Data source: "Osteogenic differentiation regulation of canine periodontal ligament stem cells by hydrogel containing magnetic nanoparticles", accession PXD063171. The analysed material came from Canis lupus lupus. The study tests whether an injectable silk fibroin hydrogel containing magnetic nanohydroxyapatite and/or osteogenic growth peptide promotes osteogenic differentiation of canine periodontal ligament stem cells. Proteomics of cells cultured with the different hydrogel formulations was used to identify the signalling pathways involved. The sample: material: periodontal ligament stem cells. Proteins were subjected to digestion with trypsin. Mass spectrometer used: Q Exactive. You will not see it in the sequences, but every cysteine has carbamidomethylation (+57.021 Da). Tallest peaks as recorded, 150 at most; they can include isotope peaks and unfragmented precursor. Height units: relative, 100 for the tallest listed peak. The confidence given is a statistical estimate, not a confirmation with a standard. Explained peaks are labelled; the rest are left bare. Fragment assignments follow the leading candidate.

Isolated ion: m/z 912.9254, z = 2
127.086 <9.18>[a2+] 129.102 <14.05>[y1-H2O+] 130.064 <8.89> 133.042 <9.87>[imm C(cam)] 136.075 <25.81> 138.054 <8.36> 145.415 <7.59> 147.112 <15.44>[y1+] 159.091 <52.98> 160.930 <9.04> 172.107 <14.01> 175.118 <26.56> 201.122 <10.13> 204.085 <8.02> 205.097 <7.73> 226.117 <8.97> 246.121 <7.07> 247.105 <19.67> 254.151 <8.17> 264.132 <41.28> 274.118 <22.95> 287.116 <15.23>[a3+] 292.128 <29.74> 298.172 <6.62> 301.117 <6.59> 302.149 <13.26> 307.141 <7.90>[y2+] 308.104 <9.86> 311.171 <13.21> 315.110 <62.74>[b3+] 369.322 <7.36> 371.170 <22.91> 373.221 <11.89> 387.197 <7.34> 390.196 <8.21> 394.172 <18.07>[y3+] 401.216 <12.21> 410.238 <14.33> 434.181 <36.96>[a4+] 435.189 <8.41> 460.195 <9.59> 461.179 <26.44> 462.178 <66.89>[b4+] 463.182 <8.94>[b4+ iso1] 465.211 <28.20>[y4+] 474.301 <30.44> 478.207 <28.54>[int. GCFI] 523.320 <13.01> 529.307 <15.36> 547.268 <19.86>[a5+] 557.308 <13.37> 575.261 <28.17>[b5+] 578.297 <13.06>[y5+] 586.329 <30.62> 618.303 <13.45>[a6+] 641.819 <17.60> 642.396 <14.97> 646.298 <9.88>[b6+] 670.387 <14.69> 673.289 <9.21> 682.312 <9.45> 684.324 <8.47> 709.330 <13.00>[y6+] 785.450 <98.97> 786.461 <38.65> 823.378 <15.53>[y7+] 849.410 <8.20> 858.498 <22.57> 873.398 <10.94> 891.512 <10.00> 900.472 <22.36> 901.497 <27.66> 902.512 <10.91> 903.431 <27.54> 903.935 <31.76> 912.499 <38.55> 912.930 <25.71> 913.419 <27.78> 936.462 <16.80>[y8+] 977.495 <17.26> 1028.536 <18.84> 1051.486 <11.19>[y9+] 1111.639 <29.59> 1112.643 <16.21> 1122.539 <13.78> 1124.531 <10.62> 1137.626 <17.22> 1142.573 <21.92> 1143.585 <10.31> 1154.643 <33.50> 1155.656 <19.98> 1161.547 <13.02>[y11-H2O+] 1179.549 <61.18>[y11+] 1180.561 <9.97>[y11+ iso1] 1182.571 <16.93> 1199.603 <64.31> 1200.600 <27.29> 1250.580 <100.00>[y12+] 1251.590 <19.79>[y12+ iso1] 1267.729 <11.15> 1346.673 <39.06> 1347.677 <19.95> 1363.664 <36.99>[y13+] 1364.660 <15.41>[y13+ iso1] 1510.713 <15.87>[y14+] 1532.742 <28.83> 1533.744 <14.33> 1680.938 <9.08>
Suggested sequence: PGCFIAGADINMLASCK (secure)
Molecular formula: C77H125N21O24S3
Calculated mass: 1823.8368 Da
Backbone bonds with an ion: 13 of 16
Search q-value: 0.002
Source protein: Trifunctional enzyme subunit alpha, mitochondrial (HADHA, A0A8C0RD03)